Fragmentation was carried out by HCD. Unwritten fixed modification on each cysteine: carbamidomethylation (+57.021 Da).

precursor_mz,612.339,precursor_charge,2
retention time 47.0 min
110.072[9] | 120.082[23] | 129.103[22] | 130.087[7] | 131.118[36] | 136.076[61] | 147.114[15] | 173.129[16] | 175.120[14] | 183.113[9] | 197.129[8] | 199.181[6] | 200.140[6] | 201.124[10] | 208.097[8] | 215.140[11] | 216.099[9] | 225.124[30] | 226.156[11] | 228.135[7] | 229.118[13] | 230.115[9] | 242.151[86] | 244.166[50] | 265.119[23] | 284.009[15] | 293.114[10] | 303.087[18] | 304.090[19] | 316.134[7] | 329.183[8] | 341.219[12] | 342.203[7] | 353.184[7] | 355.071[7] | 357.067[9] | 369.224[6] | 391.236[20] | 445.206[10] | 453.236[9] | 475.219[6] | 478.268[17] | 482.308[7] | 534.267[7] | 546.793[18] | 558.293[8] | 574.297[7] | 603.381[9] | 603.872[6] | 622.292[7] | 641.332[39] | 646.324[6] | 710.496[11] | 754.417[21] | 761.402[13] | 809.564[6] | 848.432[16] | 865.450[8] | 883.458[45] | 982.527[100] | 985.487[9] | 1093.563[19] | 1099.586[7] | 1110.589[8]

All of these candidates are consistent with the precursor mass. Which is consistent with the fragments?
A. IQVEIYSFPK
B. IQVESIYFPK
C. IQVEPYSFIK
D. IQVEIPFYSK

(A)
Matches (b and y ions) = 11 for A, 9 for B, 8 for C and 8 for D.

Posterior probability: 0.99
Ion assignments: Imm-F 120.082; y1-18 129.103; y1-17 130.087; Imm-Y 136.076; y1 147.114; int QV-28 200.140; int VE-28 201.124; b2-17 225.124; y2-18 226.156; int QV 228.135; int VE 229.118; b2 242.151; y2 244.166; b3 341.219; int VEI 342.203; y3 391.236; b4-17 453.236; y4 478.268; y9-18(2+) 546.793; y5 641.332; y6 754.417; y7-18 865.450; y7 883.458; y8 982.527; y9-17 1093.563; y9 1110.589